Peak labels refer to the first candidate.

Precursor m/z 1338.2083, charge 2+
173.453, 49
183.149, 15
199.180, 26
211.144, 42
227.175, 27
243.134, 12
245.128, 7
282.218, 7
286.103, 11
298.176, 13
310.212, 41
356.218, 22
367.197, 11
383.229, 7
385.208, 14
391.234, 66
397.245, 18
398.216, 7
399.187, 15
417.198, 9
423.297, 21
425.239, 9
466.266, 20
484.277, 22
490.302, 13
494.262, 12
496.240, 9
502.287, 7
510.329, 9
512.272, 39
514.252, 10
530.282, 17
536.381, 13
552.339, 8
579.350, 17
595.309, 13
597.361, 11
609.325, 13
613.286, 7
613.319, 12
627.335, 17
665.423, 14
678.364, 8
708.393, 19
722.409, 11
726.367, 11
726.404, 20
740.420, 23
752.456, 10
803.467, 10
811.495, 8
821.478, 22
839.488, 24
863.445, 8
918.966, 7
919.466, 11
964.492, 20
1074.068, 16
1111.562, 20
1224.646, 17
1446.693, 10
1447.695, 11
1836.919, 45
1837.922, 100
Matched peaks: 391.234 [y3], 490.302 [y4], 678.364 [y6], 863.445 [y8], 964.492 [y9], 1111.562 [y10], 1224.646 [y11], 1836.919 [y17], 918.966 [y17(2+)], 227.175 [b2], 356.218 [b3], 530.282 [b5], 627.335 [b6], 740.420 [b7], 839.488 [b8], 425.239 [b4-H2O], 512.272 [b5-H2O], 609.325 [b6-H2O], 722.409 [b7-H2O], 821.478 [b8-H2O], 199.180 [a2], 502.287 [a5], 811.495 [a8], 298.176 [internal SPL], 310.212 [internal PLV], 385.208 [internal SSPL], 397.245 [internal SPLV], 417.198 [internal IESS], 613.286 [internal PDDATL], 919.466 [y17(2+) M+1]
Match: IIESSPLVPDDATLLFTNAGMVPFK (confidence 99%)
Precursor error: +3.5 ppm
Explained intensity: 50%
Measured neutral mass: 2674.402 Da

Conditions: Organisms in this study: Sulfurospirillum multivorans and Sulfurospirillum cavolei NBRC 109482. Peptides were produced with trypsin as the protease. Fragment spectra were generated by HCD and measured on Orbitrap Fusion.